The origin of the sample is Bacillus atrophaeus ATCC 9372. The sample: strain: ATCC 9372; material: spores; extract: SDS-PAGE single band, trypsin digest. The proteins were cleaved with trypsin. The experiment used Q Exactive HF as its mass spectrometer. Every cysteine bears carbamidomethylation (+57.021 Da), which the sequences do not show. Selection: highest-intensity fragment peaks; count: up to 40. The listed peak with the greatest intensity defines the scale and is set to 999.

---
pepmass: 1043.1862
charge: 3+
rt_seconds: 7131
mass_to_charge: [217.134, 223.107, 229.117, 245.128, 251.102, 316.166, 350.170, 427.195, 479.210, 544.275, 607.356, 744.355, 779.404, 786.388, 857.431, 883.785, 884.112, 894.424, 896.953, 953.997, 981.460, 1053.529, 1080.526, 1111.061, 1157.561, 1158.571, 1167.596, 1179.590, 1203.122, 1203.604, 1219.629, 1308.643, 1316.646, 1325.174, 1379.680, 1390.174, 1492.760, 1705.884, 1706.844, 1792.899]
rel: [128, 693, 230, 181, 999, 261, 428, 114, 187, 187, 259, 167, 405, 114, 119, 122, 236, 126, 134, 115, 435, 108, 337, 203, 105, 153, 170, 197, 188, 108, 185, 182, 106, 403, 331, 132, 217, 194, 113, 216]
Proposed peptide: SYVEPFALDEALSGGVIAEVVSDGDGQFKK 99%
Molecular formula: C140H215N33O48
Monoisotopic mass: 3126.5397 Da
Precursor mass error: -0.9 ppm
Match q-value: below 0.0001
Protein: Oxidoreductase (BATR1942_01325, A0ABM5LU34)
Position in protein: 60-89
Species: Bacillus atrophaeus
Observed mass: 3126.537 Da
Fragment ions:
y5: 607.36
y7: 779.40
y8: 894.42
y9: 981.46
y10: 1080.53
y11: 1179.59
y12: 1308.64
y13: 1379.68
y14: 1492.76
y17: 1705.88
y18: 1792.90
y18²⁺: 896.95
y21²⁺: 1053.53
y22²⁺: 1111.06
y23²⁺: 1167.60
y24²⁺: 1203.12
y26²⁺: 1325.17
b2: 251.10
b3: 350.17
b4: 479.21
y23-H2O²⁺: 1158.57
y26-NH3²⁺: 1316.65
a2: 223.11
internal-PF-CO: 217.13
internal-VE: 229.12
internal-PF: 245.13
internal-PFA: 316.17
internal-PFALD: 544.28